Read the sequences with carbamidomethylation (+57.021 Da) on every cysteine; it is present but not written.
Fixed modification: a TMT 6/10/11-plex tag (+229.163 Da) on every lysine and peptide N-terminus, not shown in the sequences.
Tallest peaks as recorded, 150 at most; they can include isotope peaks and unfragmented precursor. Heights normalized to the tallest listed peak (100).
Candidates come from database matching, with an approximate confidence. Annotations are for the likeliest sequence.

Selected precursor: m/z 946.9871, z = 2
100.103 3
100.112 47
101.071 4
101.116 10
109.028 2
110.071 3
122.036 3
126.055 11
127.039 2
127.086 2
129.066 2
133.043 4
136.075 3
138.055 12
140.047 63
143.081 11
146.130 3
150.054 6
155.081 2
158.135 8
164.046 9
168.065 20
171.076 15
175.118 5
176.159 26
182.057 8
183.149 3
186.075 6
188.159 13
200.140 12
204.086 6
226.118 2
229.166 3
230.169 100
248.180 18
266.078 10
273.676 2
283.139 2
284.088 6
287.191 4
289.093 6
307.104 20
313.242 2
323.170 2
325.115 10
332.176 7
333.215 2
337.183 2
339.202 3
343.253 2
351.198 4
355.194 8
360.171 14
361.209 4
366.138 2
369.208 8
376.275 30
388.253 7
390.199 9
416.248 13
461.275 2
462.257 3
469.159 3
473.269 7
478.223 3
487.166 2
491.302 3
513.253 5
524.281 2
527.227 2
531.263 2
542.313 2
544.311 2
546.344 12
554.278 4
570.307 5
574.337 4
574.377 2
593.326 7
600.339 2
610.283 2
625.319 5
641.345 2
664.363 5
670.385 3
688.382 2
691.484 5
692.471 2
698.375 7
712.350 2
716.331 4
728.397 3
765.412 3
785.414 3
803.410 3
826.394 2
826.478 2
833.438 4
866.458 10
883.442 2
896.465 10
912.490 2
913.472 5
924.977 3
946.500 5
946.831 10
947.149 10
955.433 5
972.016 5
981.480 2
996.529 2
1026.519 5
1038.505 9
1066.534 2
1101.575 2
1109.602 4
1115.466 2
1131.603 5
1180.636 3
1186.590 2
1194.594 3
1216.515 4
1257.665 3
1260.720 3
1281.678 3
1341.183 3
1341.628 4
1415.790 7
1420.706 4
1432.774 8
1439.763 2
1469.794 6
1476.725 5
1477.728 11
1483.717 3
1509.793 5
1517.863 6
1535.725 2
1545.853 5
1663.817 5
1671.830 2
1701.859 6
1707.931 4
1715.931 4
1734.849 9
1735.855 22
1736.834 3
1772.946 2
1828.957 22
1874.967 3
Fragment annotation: 376.28 y1, 593.33 y3, 664.36 y4, 765.41 y5, 866.46 y6, 981.48 y7, 1038.51 y8, 1194.59 y10, 1476.73 y13, 416.25 b1, 473.27 b2, 698.38 b4, 1026.52 b8, 388.25 a1, 670.39 a4, 101.07 imm Q, 133.04 imm C(cam), 230.17 whole tag, 1477.73 y13 M+1
First choice: WGPQGVGDTTAGCK with an M+1 precursor
Match confidence: 90%
Other contenders: none
Formula: C76[13C]8H132N20[15N]2O25S | Theoretical neutral mass: 1890.9664 Da | Share of listed intensity explained: 23% | Bonds covered: 10 of 13 | From protein: RanBP-type and C3HC4-type zinc finger-containing protein 1 (NEMVEDRAFT_v1g235198, A7SAP2) | Residues: 212-225 | Taxon: Nematostella vectensis

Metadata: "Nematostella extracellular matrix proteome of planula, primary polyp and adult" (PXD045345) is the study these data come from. Derived from Nematostella vectensis. Sample conditions: material: decellularized mesoglea (extracellular matrix). The protease used was trypsin. MS/MS acquired on Q Exactive.